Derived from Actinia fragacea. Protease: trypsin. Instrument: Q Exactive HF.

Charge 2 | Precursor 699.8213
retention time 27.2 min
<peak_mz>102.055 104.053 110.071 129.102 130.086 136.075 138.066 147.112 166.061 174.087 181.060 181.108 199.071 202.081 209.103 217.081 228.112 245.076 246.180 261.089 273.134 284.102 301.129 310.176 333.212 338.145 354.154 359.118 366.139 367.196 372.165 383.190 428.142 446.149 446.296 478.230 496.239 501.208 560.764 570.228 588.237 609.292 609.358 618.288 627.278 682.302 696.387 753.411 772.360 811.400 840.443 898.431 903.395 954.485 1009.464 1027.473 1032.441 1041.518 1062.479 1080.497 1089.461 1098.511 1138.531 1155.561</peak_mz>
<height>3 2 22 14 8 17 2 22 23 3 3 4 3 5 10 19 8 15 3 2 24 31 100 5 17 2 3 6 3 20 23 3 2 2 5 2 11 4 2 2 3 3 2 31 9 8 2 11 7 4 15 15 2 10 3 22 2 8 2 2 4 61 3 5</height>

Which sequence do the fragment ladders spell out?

Given a precursor m/z of 699.8213 and a charge of 2+, the neutral mass equals 1397.628 Da.

For the y series, read from the C-terminus and start from water plus a proton (19.018):
y1 147.112: +128.094 = K
y2 310.176: +163.064 = Y
y3 367.196: +57.020 = G
y4 496.239: +129.043 = E
y5 627.278: +131.039 = M
y7 811.400: +184.122 = perhaps A + L/I (order unknown)
y8 898.431: +87.031 = S
y9 1027.473: +129.042 = E
y10 1098.511: +71.038 = A
From the last y ion to the intact peptide (MH+): 300.12 = perhaps H + Y, or N + W (order unknown)

Reading from the N-terminal end, the b series starts at a proton (1.007):
b2 301.129: +300.122 = perhaps H + Y, or N + W (order unknown)
b3 372.165: +71.036 = A
b4 501.208: +129.043 = E
b5 588.237: +87.029 = S
b7 772.360: +184.123 = perhaps A + L/I (order unknown)
b8 903.395: +131.035 = M
b9 1032.441: +129.046 = E
b10 1089.461: +57.020 = G
(MH+ - H2O) less the final b ion: 291.16 = perhaps K + Y (order unknown)

Result: <300.122>AES<184.123>MEGYK, incomplete where a mass is shown.

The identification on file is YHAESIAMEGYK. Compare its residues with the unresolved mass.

YH weighs 300.122, for the gap of 300.122.
IA weighs 184.121, for the gap of 184.123.
Calculated mass 1397.629 Da; observed 1397.628 Da.

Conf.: 0.99
Annotation: imm E (102.055) | imm M (104.053) | imm H (110.071) | y1-18 (129.102) | y1-17 (130.086) | imm Y (136.075) | y1 (147.112) | int. HA-28 (181.108) | int. ES-18 (199.071) | int. HA (209.103) | int. ES (217.081) | int. ME (261.089) | a2 (273.134) | b2 (301.129) | y2 (310.176) | int. HAE (338.145) | b3-18 (354.154) | y3 (367.196) | b3 (372.165) | y4-18 (478.230) | y4 (496.239) | b4 (501.208) | b5-18 (570.228) | b5 (588.237) | y11^2 (618.288) | y5 (627.278) | b7 (772.360) | y7 (811.400) | y8 (898.431) | b8 (903.395) | y9-18 (1009.464) | y9 (1027.473) | b9 (1032.441) | y10-18 (1080.497) | b10 (1089.461) | y10 (1098.511)